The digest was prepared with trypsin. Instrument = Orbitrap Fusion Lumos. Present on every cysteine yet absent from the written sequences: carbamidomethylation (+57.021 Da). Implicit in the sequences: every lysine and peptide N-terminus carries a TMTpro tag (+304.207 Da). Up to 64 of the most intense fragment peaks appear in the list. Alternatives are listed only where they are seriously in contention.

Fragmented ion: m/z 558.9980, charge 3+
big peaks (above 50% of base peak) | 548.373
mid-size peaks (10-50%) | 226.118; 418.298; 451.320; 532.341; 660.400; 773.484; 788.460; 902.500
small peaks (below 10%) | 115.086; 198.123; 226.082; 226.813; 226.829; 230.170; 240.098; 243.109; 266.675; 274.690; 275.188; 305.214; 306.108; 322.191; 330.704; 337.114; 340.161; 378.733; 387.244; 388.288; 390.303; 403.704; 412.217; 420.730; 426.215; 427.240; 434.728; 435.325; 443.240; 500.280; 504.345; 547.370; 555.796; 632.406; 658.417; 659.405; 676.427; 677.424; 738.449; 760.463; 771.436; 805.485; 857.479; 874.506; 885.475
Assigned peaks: {"y1": 451.320, "y2": 548.373, "y2 2+": 274.690, "y3": 676.427, "y4": 773.484, "y4 2+": 387.244, "b1": 418.298, "b2": 532.341, "b3": 660.400, "b4": 788.460, "b5": 902.500, "y3-H2O": 658.417, "y3-NH3": 659.405, "y4-NH3 2+": 378.733, "b4-NH3": 771.436, "b5-NH3": 885.475, "a1": 390.303, "a2": 504.345, "a3": 632.406, "a4": 760.463, "a5": 874.506, "int(PQ-CO)": 198.123, "int(PQ)": 226.118, "int(NQ)": 243.109, "int(QNP)": 340.161, "cleaved tag": 305.214}
What it could be:
* LNQQNPQPK - firm, 99%
Calculated mass: 1673.9710 Da; Precursor mass error: +0.7 ppm; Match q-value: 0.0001; Measured neutral mass: 1673.972 Da